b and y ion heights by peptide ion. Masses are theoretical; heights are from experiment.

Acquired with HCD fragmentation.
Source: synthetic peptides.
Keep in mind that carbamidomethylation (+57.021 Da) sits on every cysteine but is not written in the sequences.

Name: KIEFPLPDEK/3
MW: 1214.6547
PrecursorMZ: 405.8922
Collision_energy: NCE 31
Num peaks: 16
147.1128 10 y1
242.1863 1 b2
244.6212 11 y4^2
276.1554 22 y2
308.1787 3 b5^2
349.6896 1 y6^2
371.2289 6 b3
391.1823 9 y3
423.2238 1 y7^2
488.2351 100 y4
518.2973 78 b4
544.2871 1 y9^2
601.3192 1 y5
615.3501 13 b5
698.3719 1 y6
728.4341 5 b6

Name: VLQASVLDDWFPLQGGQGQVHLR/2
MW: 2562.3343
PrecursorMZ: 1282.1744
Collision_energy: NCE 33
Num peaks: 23
175.1190 8 y1
213.1598 9 b2
288.2030 6 y2
341.2183 13 b3
412.2554 5 b4
425.2619 8 y3
499.2875 7 b5
524.3303 5 y4
598.3559 4 b6
645.3573 3 y12^2
709.4104 5 y6
711.4399 3 b7
837.4689 4 y7
894.4904 7 y8
951.5119 27 y9
1079.5704 8 y10
1192.6545 5 y11
1289.7073 100 y12
1436.7758 27 y13
1622.8550 17 y14
1737.8820 8 y15
1852.9089 7 y16
1965.9929 8 y17

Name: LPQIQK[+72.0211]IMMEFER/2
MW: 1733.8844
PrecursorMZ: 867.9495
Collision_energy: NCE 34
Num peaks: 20
175.1190 37 y1
211.1441 15 b2
304.1616 62 y2
339.2027 64 b3
451.2299 20 y3
452.2867 15 b4
580.2725 16 y4
580.3453 7 b5
711.3130 27 y5
780.4614 13 b6
811.4075 19 y12^2
842.3535 66 y6
893.5455 4 b7
955.4376 70 y7
1155.5537 70 y8
1283.6123 100 y9
1396.6963 76 y10
1431.7374 11 b11
1524.7549 33 y11
1621.8076 4 y12

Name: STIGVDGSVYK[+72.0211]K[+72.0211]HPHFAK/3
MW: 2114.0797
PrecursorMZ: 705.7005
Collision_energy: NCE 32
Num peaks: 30
147.1128 10 y1
189.0870 72 b2
218.1499 9 y2
300.1686 18 y5^2
302.1711 5 b3
359.1925 9 b4
365.2183 25 y3
458.2609 2 b5
502.2773 20 y4
568.8142 8 y8^2
590.2982 15 b11^2
599.3300 57 y5
650.3458 15 y9^2
690.3563 32 b12^2
699.8801 21 y10^2
717.3414 4 b8
736.3889 21 y6
771.9068 14 y12^2
829.4203 53 y13^2
875.9416 2 b15^2
878.9545 10 y14^2
907.4652 100 y15^2
936.5050 7 y7
964.0073 9 y16^2
1136.6211 13 y8
1179.5892 2 b11
1299.6844 14 y9
1398.7528 1 y10
1485.7849 2 y11
1657.8333 2 y13

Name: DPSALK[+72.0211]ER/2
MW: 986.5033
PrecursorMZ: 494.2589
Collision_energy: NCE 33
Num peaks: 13
175.1190 83 y1
213.0870 46 b2
300.1190 18 b3
304.1616 16 y2
309.1845 4 y4^2
371.1561 6 b4
436.7455 18 y7^2
484.2402 4 b5
504.2776 54 y3
617.3617 65 y4
688.3988 28 y5
775.4308 100 y6
872.4836 4 y7

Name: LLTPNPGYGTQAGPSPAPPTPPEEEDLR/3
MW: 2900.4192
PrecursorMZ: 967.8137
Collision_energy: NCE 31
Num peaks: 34
175.1190 26 y1
227.1754 12 b2
288.2030 36 y2
328.2231 8 b3
403.2299 1 y3
444.2089 2 y7^2
492.7353 25 y8^2
532.2725 2 y4
539.3188 8 b5
591.7855 2 y10^2
640.3119 100 y11^2
661.3151 6 y5
693.3930 1 b7
724.3568 6 y13^2
790.3577 1 y6
844.9099 2 y16^2
887.4105 10 y7
913.4778 1 b9
984.4633 24 y8
1014.5255 1 b10
1023.4924 1 y20^2
1085.5110 6 y9
1133.5348 3 y22^2
1142.5841 7 b11
1182.0612 3 y23^2
1182.5637 17 y10
1213.6212 6 b12
1270.6426 3 b13
1279.6165 25 y11
1350.6536 1 y12
1447.7063 9 y13
1454.7274 2 b15
1622.8173 1 b17
1631.7911 1 y15

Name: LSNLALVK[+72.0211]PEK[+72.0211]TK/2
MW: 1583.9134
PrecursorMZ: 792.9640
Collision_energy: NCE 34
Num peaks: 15
147.1128 6 y1
201.1234 20 b2
248.1605 3 y2
315.1663 35 b3
428.2504 9 b4
448.2766 12 y3
499.2875 17 b5
577.3192 4 y4
612.3715 6 b6
674.3719 100 y5
874.4880 59 y6
973.5565 42 y7
1086.6405 43 y8
1157.6776 40 y9
1270.7617 4 y10

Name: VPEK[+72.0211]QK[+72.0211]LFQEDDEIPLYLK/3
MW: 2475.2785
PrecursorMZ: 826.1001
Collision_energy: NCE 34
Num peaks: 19
147.1128 20 y1
197.1284 10 b2
260.1969 16 y2
423.2602 20 y3
427.7345 27 b6^2
484.2766 5 b7^2
526.2871 10 b4
536.3442 6 y4
633.3970 100 y5
654.3457 26 b5
746.4811 17 y6
755.3772 24 y12^2
854.4618 46 b6
875.5237 8 y7
967.5459 43 b7
990.5506 13 y8
1105.5775 19 y9
1114.6143 15 b8
1234.6201 15 y10

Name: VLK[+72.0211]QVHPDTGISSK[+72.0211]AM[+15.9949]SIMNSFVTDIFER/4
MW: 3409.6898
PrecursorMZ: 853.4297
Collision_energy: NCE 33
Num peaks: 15
175.1190 100 y1
213.1598 39 b2
226.1186 23 y3^2
304.1616 27 y2
413.2758 26 b3
451.2299 48 y3
541.3344 17 b4
564.3140 73 y4
574.3090 14 b10^2
630.8510 18 b11^2
674.3670 19 b12^2
777.4617 56 b6
1092.5555 20 b19^2
1147.6106 15 b10
1260.6947 33 b11

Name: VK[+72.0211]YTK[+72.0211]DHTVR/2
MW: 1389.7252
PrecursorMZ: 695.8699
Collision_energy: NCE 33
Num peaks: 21
175.1190 9 y1
274.1874 5 y2
300.1918 43 b2
375.2350 8 y3
414.2221 2 y6^2
463.2551 6 b3
464.7460 5 y7^2
512.2939 31 y4
546.2776 11 y8^2
564.3028 1 b4
627.3209 15 y5
646.3357 20 y9^2
764.4189 1 b5
827.4370 15 y6
879.4458 1 b6
928.4847 43 y7
1016.5048 1 b7
1091.5480 100 y8
1117.5524 2 b8
1216.6208 1 b9
1291.6641 5 y9

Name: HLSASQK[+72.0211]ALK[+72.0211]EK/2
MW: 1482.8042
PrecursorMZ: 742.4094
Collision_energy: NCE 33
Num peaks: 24
147.1128 8 y1
251.1503 94 b2
276.1554 10 y2
338.1823 9 b3
409.2194 5 b4
412.7167 6 b7^2
448.2352 5 b8^2
476.2715 30 y3
496.2514 2 b5
589.3555 18 y4
624.3100 4 b6
660.3926 18 y5
669.3566 1 b11^2
824.4261 10 b7
860.5088 10 y6
895.4632 16 b8
988.5673 5 y7
1008.5472 20 b9
1075.5994 17 y8
1146.6365 14 y9
1208.6633 9 b10
1233.6685 100 y10
1337.7059 6 b11
1346.7526 22 y11